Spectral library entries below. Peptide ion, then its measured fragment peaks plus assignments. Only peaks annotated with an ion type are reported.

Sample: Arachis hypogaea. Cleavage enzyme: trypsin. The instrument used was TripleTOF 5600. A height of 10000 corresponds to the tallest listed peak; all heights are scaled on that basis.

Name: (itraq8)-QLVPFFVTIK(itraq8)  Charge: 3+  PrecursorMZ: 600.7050
<peaks>
1) 245.127 = 2693 PF internal
2) 305.208 = 1064 tag ion
3) 392.189 = 1230 PFF internal
4) 405.274 = 837 a1
5) 433.264 = 8296 b1
6) 451.311 = 5332 y1
7) 491.255 = 164 VPFF internal
8) 518.358 = 1331 a2
9) 529.325 = 164 b2-NH3
10) 546.347 = 7515 b2
11) 564.390 = 1488 y2
12) 617.425 = 840 a3
13) 645.418 = 10000 b3
14) 665.437 = 2468 y3
15) 742.475 = 231 b4
16) 764.504 = 482 y4
17) 861.539 = 337 a5
18) 889.532 = 1567 b5
19) 911.572 = 356 y5
20) 1036.614 = 514 b6
21) 1155.695 = 182 y7
</peaks>
Posterior probability: 99%

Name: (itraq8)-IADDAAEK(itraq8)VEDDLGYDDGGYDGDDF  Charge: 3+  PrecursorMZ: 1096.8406
<peaks>
1) 136.077 = 10000 Y immonium
2) 166.083 = 2396 y1
3) 263.100 = 2559 y2-H2O
4) 281.109 = 4031 y2
5) 288.082 = 3335 DDG internal
6) 336.116 = 1465 GYD internal
7) 390.303 = 3992 a1
8) 393.138 = 1459 DGGY internal
9) 394.124 = 1315 YDD internal
10) 403.110 = 3459 DGDD internal
11) 418.289 = 8926 b1
12) 449.198 = 1177 DLGY internal
13) 451.144 = 2639 GYDD internal
14) 489.328 = 3323 b2
15) 604.351 = 4390 b3
16) 719.395 = 3047 b4
17) 761.436 = 2910 b9(2+)
18) 790.420 = 2827 b5
19) 825.960 = 1184 b10(2+)
20) 861.458 = 2793 b6
21) 883.458 = 1753 b11(2+)
22) 940.971 = 3577 b12(2+)
23) 990.517 = 2930 b7
24) 997.527 = 2161 b13(2+)
25) 1026.058 = 1459 b14(2+)
26) 1107.576 = 1558 b15(2+)
27) 1222.604 = 1095 b17(2+)
28) 1279.607 = 1097 b19(2+)
29) 1422.802 = 3298 b8
30) 1880.990 = 5454 b12
31) 2329.155 = 3057 b16
</peaks>
Posterior probability: 99%